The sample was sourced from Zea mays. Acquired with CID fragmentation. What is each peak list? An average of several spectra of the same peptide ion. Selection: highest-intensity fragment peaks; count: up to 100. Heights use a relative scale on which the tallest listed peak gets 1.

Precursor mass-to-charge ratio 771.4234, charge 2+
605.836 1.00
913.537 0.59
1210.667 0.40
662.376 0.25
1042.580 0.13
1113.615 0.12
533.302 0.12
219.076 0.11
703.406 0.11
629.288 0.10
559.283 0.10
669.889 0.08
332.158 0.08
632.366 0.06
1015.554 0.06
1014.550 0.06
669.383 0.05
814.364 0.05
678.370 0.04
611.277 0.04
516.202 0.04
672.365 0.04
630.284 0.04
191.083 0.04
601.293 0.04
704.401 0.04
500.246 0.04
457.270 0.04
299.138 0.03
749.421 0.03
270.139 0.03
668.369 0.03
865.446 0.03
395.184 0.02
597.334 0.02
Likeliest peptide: SMLPAEPIAVWTVK (confidence 99%)
Modifications: none; Chemical formula: C72H116N16O19S; Intensity explained: 83%; Bond coverage: 8 of 13
Peak annotations: 605.84: y11^2, 913.54: y8, 1210.67: y11, 662.38: y12^2, 1042.58: y9, 1113.62: y10, 533.30: y4, 219.08: b2, 703.41: y6, 629.29: b6, 332.16: b3, 632.37: y5, 611.28: b6-H2O, 630.28: b6 iso1, 191.08: a2, 601.29: a6, 704.40: y6 iso1, 500.25: b5, 457.27: y8^2, 668.37: int. PIAVWT, 395.18: int. PAEP